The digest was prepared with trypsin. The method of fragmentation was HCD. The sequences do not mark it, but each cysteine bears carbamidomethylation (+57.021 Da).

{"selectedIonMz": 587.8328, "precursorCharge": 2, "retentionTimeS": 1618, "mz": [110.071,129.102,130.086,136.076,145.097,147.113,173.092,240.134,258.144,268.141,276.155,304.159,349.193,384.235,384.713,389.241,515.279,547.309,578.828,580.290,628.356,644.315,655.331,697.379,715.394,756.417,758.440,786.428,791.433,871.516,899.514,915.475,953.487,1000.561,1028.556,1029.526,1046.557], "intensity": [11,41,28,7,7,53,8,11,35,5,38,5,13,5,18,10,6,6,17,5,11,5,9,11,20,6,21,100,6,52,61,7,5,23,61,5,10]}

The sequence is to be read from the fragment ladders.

The 2+ precursor ion, m/z 587.8328, has neutral mass 1173.651 Da.

y series, read from the C-terminus, starting from water plus a proton (19.018):
y1 147.113: +128.095 = K
y2 276.155: +129.042 = E
y3 389.241: +113.086 = L/I
y5 547.309: +158.068 = perhaps A + S, or G + T (order unknown)
y7 791.433: +244.124 = perhaps F + P, or L/I + M (order unknown)
Step from the last y ion to MH+: 383.23 = an unassigned stretch

b series from the N-terminal end, starting value H+ (1.007):
b ion 384.235: +383.228 = an unassigned stretch
b ion 515.279: +131.044 = M
b ion 628.356: +113.077 = L/I
b ion 715.394: +87.038 = S
b ion 786.428: +71.034 = A
b ion 899.514: +113.086 = L/I
b ion 1028.556: +129.042 = E
Last b ion to MH+ minus water: 128.09 = K

Reading, N- to C-terminus: [383.228]MLSALEK (unresolved stretches are given as masses). Mass does not tell L from I, so L stands for either.

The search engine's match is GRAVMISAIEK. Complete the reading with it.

Gap 383.228 -> GRAV (383.228)
Calculated mass 1173.654 Da; observed 1173.651 Da.

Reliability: 0.99
Marked peaks: 147.113 is y1, 276.155 is y2, 389.241 is y3, 547.309 is y5, 791.433 is y7, 384.235 is b4, 515.279 is b5, 258.144 is b5++, 628.356 is b6, 715.394 is b7, 786.428 is b8, 899.514 is b9, 1028.556 is b10, 129.102 is y1-H2O, 130.086 is y1-NH3, 268.141 is b3-NH3, 697.379 is b7-H2O, 349.193 is b7-H2O++, 384.713 is b8-H2O++, 871.516 is a9, 1000.561 is a10, 578.828 is prec-H2O++